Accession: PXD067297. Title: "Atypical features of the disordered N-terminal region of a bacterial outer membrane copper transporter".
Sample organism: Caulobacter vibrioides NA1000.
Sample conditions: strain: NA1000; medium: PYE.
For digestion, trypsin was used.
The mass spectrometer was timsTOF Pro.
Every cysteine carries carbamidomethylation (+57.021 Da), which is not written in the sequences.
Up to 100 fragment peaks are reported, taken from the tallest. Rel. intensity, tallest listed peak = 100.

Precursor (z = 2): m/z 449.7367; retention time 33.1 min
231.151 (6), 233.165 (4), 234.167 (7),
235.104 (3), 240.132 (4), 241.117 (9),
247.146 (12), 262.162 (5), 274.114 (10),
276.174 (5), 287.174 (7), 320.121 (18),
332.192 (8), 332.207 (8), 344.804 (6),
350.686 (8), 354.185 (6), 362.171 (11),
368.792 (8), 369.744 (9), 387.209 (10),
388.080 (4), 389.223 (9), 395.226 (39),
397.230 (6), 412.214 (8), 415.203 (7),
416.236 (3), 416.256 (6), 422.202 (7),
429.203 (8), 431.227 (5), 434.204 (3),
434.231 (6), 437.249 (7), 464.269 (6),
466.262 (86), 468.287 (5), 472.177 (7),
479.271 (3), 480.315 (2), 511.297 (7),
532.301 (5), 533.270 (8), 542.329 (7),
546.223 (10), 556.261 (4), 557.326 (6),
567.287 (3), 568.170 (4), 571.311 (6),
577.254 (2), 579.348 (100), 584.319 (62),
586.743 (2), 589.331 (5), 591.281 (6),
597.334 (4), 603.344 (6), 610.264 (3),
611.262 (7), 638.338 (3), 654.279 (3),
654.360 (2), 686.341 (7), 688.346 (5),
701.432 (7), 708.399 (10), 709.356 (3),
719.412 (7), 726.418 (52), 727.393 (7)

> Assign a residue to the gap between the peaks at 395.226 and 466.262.
Spacing 71.036 -> alanine (A), residue mass 71.037.

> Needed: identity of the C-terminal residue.
Lysine [K].

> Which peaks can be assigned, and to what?
395.226  y3 +FTK
466.262  y4 +A
579.348  y5 +I
726.418  y6 +F
320.121  b3 +GDF
708.399  y6-18
412.214  y7-18^2
332.192  int FIA

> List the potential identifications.
GDFIAFTK
Certainty: probable
Also possible: none close